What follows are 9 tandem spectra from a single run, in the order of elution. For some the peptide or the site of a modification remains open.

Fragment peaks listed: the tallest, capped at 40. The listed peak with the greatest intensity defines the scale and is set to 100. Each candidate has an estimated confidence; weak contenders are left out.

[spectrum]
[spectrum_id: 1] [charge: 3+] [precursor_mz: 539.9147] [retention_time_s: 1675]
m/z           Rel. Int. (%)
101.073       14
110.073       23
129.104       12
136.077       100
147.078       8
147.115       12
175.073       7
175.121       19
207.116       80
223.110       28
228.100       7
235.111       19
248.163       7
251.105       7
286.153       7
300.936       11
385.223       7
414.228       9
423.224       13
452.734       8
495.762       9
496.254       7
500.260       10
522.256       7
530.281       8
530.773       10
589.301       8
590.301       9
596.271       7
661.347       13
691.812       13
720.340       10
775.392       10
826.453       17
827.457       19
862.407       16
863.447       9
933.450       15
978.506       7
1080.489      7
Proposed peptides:
#1 AYSSQM(ox)ASFQDHTK as its M+1 isotope - firm, 99%
Peak labels:
- 101.07: Q immonium
- 110.07: H immonium
- 129.10: y1-H2O
- 136.08: Y immonium
- 147.08: int SS-CO
- 147.12: y1
- 175.07: int SS
- 207.12: a2
- 223.11: int YS-CO
- 235.11: b2
- 248.16: y2
- 251.11: int YS
- 385.22: y3
- 596.27: y10-NH3^2+
- 691.81: y12^2+
- 862.41: y7
- 933.45: y8
- 1080.49: y9

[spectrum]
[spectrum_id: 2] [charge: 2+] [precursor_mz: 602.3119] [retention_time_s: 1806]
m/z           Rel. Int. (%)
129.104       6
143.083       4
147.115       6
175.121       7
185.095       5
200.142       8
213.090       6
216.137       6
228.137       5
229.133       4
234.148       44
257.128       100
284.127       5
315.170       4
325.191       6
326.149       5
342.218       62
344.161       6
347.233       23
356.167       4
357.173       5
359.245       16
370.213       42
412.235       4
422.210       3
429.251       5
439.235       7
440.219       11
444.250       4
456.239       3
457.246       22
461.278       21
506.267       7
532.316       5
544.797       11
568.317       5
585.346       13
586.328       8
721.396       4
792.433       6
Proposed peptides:
#1 DPAQASKPFDK - good, 90%
Peak labels:
- 129.10: y1-H2O
- 147.12: y1
- 185.10: a2
- 213.09: b2
- 284.13: b3
- 506.27: y4
- 544.80: y10^2+
- 721.40: y6
- 792.43: y7

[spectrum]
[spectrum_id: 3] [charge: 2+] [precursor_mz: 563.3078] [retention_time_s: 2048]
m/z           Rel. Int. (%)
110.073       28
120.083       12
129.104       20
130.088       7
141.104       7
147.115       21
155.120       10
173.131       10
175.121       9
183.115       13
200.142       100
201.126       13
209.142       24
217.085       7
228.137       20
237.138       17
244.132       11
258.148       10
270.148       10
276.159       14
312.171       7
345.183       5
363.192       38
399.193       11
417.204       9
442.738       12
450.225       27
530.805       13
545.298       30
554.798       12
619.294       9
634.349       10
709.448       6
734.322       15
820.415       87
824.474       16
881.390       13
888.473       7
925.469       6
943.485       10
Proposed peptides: no reliable match

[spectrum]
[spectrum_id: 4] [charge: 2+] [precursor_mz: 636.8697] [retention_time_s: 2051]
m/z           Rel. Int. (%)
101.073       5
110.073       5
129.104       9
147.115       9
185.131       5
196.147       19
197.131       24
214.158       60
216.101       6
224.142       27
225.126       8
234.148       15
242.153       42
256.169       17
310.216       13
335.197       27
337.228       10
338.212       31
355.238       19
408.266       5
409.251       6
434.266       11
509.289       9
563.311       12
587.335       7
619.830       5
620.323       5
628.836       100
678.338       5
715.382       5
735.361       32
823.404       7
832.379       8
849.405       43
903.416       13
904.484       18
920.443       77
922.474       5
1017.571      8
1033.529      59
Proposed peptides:
#1 VGVISEDKIQGK - fair, 75%
Peak labels:
- 101.07: Q immonium
- 129.10: a2
- 147.12: y1
- 256.17: b3
- 509.29: y9^2+
- 587.34: y11^2+
- 904.48: y8
- 1017.57: y9

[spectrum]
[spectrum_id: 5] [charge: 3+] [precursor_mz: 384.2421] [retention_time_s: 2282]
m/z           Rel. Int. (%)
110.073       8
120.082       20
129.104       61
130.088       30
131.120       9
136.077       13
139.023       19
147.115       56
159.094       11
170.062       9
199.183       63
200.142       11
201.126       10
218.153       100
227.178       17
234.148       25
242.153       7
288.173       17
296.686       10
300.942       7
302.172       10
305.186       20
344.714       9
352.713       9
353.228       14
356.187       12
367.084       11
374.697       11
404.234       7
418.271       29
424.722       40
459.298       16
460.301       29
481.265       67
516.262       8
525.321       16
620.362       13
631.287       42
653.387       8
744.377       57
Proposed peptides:
#1 (fo)-HKVNLIIASK - tentative, 45%
#2 HK(fo)VNLIIASK - speculative, 5%
Peak labels (top candidate):
- 110.07: H immonium
- 129.10: y1-H2O
- 130.09: y1-NH3
- 147.12: y1
- 201.13: y4-NH3^2+
- 234.15: y2
- 302.17: b5-NH3^2+
- 305.19: y3
- 418.27: y4
- 620.36: b5

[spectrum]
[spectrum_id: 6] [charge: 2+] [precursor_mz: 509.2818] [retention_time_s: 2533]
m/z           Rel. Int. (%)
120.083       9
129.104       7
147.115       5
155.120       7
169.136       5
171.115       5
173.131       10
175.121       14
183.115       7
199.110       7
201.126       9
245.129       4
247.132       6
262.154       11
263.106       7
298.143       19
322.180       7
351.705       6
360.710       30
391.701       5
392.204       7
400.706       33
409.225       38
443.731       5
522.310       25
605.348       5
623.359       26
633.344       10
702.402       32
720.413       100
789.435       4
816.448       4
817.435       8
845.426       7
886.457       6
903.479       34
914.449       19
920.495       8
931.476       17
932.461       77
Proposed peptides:
#1 ISN(-nh3)PTIFSR - good, 90%
Peak labels:
- 120.08: F immonium
- 171.12: int PT-CO
- 173.13: a2
- 175.12: y1
- 183.12: b2-H2O
- 199.11: int PT
- 201.13: b2
- 245.13: y2-NH3
- 262.15: y2
- 298.14: b3
- 351.71: y6-H2O^2+
- 360.71: y6^2+
- 400.71: y7-NH3^2+
- 409.23: y3
- 443.73: y8-H2O^2+
- 522.31: y4
- 605.35: y5-H2O
- 623.36: y5
- 702.40: y6-H2O
- 720.41: y6
- 817.44: y7
- 886.46: y8-H2O

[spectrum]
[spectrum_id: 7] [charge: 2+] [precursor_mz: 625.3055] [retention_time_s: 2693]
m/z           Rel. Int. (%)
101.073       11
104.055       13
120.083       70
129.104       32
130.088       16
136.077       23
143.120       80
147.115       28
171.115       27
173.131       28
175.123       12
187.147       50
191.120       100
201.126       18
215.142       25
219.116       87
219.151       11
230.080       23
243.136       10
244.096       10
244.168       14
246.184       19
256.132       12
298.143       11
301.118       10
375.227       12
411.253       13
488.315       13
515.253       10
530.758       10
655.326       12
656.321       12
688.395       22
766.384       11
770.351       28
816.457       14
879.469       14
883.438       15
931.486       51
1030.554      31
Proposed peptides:
#1 TSPNDMIDDIK as its M+1 isotope - tentative, 45%
Peak labels:
- 104.06: M immonium
- 130.09: y1-NH3
- 147.12: y1
- 375.23: y3
- 530.76: y9^2+

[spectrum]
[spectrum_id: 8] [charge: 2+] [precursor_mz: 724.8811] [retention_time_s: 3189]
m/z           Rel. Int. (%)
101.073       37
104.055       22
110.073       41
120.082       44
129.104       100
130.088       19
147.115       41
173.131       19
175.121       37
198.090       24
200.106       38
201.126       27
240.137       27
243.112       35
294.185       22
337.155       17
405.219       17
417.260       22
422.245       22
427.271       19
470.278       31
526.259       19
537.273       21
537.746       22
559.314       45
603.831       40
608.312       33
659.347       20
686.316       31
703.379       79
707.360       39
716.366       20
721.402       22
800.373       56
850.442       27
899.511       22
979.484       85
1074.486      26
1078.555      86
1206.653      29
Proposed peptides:
#1 (carb)-AQKVEEIADQFK - good, 85%
Peak labels:
- 101.07: Q immonium
- 120.08: F immonium
- 129.10: y1-H2O
- 130.09: y1-NH3
- 147.12: y1
- 243.11: b2
- 294.19: y2
- 405.22: y3-NH3
- 422.25: y3
- 470.28: b4
- 537.27: y4
- 603.83: y10^2+
- 608.31: y5
- 659.35: y11-NH3^2+
- 716.37: parent-NH3^2+
- 721.40: y6
- 850.44: y7
- 979.48: y8
- 1078.56: y9
- 1206.65: y10

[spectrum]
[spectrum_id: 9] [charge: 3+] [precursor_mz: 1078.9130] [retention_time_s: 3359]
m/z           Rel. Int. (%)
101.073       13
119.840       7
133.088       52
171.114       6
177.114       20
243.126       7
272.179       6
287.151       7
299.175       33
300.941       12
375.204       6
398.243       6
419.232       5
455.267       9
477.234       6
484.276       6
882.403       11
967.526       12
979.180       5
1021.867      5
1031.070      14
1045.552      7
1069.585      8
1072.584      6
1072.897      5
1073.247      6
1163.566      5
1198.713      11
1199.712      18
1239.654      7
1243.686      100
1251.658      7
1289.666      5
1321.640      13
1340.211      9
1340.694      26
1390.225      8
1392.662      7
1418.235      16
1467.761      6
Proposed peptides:
#1 VAQVGVTTTEADKRPDLTIIEIPYGQMMR as its M+2 isotope - good, 90%
Peak labels:
- 101.07: Q immonium
- 171.11: b2
- 299.18: b3
- 398.24: b4
- 455.27: b5
- 882.40: y7
- 1031.07: y17^2+
- 1289.67: y22^2+
- 1418.24: y25^2+
- 1467.76: y26^2+

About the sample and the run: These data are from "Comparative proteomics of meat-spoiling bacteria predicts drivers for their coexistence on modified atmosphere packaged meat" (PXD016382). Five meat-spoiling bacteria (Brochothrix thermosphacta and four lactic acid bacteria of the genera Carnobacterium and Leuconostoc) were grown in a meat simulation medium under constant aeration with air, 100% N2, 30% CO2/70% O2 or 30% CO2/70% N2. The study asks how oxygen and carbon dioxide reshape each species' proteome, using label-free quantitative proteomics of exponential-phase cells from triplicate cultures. Recorded for this sample: material: bacterial cells; medium: meat simulation medium; time: exponential growth phase. enzyme=trypsin. MS/MS on Q Exactive HF-X, fragmentation by HCD.